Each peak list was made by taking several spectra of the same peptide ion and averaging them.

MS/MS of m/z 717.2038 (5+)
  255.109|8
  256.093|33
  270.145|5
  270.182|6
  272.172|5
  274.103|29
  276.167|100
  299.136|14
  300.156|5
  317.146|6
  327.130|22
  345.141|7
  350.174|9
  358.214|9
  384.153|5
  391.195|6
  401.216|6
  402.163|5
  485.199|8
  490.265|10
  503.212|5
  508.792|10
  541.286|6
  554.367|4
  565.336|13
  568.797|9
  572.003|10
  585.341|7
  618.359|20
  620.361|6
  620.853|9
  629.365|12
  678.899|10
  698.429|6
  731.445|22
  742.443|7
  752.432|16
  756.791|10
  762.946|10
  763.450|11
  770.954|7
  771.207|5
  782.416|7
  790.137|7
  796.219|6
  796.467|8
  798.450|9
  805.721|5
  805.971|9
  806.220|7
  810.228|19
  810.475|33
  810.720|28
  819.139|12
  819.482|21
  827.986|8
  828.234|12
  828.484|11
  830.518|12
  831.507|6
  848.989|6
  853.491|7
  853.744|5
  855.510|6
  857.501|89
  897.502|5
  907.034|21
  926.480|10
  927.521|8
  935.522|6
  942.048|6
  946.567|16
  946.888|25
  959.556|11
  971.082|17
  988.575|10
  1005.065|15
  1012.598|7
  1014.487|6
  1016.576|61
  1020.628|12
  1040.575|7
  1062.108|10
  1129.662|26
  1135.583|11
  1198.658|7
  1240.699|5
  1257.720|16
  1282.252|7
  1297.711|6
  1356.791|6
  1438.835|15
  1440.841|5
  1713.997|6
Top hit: GDTAGTGGKPATLSTGAVVKVPLFVQIGEVIKVDTR (99%)
Molecular formula: C159H269N43O50
Calculated monoisotopic mass: 3580.9828 Da
Peak identities: 276.167 -> y2; 391.195 -> y3; 490.265 -> y4; 618.359 -> y5; 731.445 -> y6; 830.518 -> y7; 959.556 -> y8; 1016.576 -> y9; 508.792 -> y9(2+); 1129.662 -> y10; 565.336 -> y10(2+); 1257.720 -> y11; 629.365 -> y11(2+); 1356.791 -> y12; 678.899 -> y12(2+); 752.432 -> y13(2+); 1713.997 -> y15; 857.501 -> y15(2+); 572.003 -> y15(3+); 907.034 -> y16(2+); 971.082 -> y17(2+); 790.137 -> y22(3+); 274.103 -> b3; 345.141 -> b4; 402.163 -> b5; 503.212 -> b6; 1014.487 -> b12; 1240.699 -> y11-17; 620.361 -> y11-18(2+); 620.853 -> y11-17(2+); 848.989 -> y15-17(2+); 256.093 -> b3-18; 327.130 -> b4-18; 384.153 -> b5-18; 485.199 -> b6-18; 317.146 -> a4; 270.145 -> internal PAT; 270.182 -> internal AVV; 300.156 -> internal IGE; 358.214 -> internal PLF; 585.341 -> internal PLFVQ; 698.429 -> internal PLFVQI; 831.507 -> y7 iso1

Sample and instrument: This one is from Escherichia coli. Precursors were fragmented using HCD.